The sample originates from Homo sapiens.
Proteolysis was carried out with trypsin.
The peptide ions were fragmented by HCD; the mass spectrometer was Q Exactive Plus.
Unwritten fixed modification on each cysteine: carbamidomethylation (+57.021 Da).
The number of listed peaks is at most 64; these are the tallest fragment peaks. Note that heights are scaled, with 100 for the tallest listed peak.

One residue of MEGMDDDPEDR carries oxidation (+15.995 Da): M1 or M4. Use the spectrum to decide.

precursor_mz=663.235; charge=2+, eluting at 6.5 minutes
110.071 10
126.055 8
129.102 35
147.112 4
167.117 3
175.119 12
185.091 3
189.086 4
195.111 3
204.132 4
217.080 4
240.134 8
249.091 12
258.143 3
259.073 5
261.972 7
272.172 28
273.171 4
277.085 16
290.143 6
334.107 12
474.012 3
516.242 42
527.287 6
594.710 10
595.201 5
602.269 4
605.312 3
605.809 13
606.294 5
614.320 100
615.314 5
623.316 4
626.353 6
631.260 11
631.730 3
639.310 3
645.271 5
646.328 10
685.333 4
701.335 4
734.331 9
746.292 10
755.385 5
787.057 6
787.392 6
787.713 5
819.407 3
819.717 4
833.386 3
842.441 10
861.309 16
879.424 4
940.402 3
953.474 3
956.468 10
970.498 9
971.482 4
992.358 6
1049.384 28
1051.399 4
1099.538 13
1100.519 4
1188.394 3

Ion(s) b2 at 277.085, b3 at 334.107 and y9 at 1049.384: match for M1, no match for M4. Site: M1. Peptide: M[+15.9949]EGMDDDPEDR.

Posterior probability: 99%
Peak assignments: 175.119 = y1; 290.143 = y2; 516.242 = y4; 631.260 = y5; 746.292 = y6; 861.309 = y7; 992.358 = y8; 1049.384 = y9; 277.085 = b2; 334.107 = b3; 259.073 = b2-H2O; 249.091 = a2